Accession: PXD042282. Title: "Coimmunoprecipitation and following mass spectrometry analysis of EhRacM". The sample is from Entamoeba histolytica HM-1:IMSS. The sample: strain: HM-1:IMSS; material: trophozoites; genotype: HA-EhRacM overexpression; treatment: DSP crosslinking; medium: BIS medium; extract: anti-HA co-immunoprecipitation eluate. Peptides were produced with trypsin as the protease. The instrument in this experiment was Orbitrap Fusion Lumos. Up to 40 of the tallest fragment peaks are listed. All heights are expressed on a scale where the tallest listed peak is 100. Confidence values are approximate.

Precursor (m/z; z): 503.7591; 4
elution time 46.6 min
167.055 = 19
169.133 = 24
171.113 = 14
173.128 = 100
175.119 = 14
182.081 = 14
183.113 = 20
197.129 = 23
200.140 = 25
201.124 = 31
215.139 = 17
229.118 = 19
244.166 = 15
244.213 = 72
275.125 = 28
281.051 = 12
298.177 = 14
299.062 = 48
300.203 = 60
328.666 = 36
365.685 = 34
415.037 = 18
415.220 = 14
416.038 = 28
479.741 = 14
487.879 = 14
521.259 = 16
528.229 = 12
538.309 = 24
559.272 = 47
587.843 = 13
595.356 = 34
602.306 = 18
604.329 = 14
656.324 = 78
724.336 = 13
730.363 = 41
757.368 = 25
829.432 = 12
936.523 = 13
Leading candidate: HHIDVQVETPVTPPEGEK - 90%
Error: +3.1 ppm
Share of listed intensity explained: 35%
From protein: Actin binding protein, putative (EHI_104390, C4LZ50)
Location: 241-258
Taxon: Entamoeba histolytica
Measured neutral mass: 2011.007 Da
Order not shown by the fragments: I3-V5, T9-V11, P14-K18
What each peak is: [(275.125, "b2+"), (298.177, "internal-TPV"), (328.666, "y6++"), (365.685, "b6++"), (415.220, "b7++"), (479.741, "b8++"), (521.259, "b9-H2O++"), (559.272, "y5+"), (602.306, "b5+"), (656.324, "y6+"), (730.363, "b6+"), (757.368, "y7+"), (829.432, "b7+")]